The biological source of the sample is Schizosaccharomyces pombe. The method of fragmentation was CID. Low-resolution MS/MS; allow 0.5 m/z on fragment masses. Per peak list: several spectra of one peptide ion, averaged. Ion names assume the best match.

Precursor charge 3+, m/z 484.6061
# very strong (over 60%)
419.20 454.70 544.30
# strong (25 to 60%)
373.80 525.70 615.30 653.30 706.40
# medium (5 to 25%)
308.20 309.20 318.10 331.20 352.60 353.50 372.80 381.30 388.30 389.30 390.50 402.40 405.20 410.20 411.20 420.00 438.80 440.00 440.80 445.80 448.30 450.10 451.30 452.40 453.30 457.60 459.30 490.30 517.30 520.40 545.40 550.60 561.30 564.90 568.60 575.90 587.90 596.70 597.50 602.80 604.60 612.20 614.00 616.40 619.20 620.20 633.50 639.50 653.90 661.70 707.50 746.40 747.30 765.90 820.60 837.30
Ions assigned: 308.20 -> y7++, 318.10 -> b6++, 331.20 -> y3, 373.80 -> y8++, 419.20 -> b8++, 451.30 -> b4, 454.70 -> b9++, 490.30 -> b10++, 525.70 -> b11++, 544.30 -> y6, 545.40 -> y6 13C, 561.30 -> b12++, 596.70 -> b13++, 615.30 -> y7, 616.40 -> y7 13C, 653.30 -> b14++, 706.40 -> b7, 707.50 -> b7 13C, 746.40 -> y8, 747.30 -> y8 13C, 837.30 -> b8
Likeliest peptide: THLVSPAMAAAAAIK
Estimated confidence: near certain, 99%
Modified residues: none; Formula: C64H110N18O18S; Theoretical neutral mass: 1450.7966 Da; Share of listed intensity explained: 60%; Backbone bonds with an ion: 10 of 14; Taxon: Schizosaccharomyces pombe